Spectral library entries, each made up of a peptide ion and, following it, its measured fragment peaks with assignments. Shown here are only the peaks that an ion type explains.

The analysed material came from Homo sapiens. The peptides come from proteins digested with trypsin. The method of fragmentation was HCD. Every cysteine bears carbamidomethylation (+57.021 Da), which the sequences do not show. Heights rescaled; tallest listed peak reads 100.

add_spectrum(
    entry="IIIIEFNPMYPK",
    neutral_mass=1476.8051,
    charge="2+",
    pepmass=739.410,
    Mz=[199.181, 227.176, 1025.479, 1138.563, 635.324, 244.166, 1251.648, 340.260, 896.434, 407.230, 749.367, 356.219, 392.165, 147.113, 243.135, 229.101, 129.103, 469.303, 226.156, 506.209, 732.338, 504.247, 215.139, 503.288, 391.162, 120.081, 490.214, 453.345, 343.145, 1007.467, 373.151, 130.087, 359.174, 212.104, 390.202, 262.119, 136.076, 425.349, 582.389, 488.217],
    RelativeIntensity=[100, 99, 34, 32, 28, 28, 26, 25, 19, 13, 9, 9, 9, 6, 6, 5, 5, 5, 4, 4, 4, 3, 3, 3, 3, 3, 3, 3, 3, 3, 2, 2, 2, 2, 2, 2, 2, 1, 1, 1],
    ion=["a2", "b2", "y8", "y9", "y5", "y2", "y10", "b3", "y7", "y3", "y6", "internal IIE", "internal PMY", "y1", "internal IE", "internal PM", "y1-H2O", "internal IIIE", "y2-H2O", "internal NPMY", "y6-NH3", "internal IEFN", "internal IE-CO", "internal IIEF", "internal EFN", "immonium F", "internal FNPM", "b4", "internal NPM", "y8-H2O", "internal EFN-H2O", "y1-NH3", "internal FNP", "internal NP", "y3-NH3", "internal FN", "immonium Y", "a4", "b5", "internal EFNP"]
)
Match confidence: 99%

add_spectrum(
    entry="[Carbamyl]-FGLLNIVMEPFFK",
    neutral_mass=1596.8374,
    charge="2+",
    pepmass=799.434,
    Mz=[538.304, 361.187, 897.458, 248.103, 1124.583, 701.393, 120.081, 1237.671, 667.350, 333.194, 649.337, 1010.539, 474.270, 191.082, 294.181, 129.103, 228.135, 163.087, 147.114],
    RelativeIntensity=[100, 67, 57, 51, 37, 26, 26, 15, 15, 13, 13, 12, 12, 10, 9, 8, 8, 7, 5],
    ion=["y4", "b3", "y7", "b2", "y9", "b6", "immonium F", "y10", "y5", "a3", "y5-H2O", "y8", "b4", "b1", "y2", "y1-H2O", "internal LN", "a1", "y1"]
)
Match confidence: 90%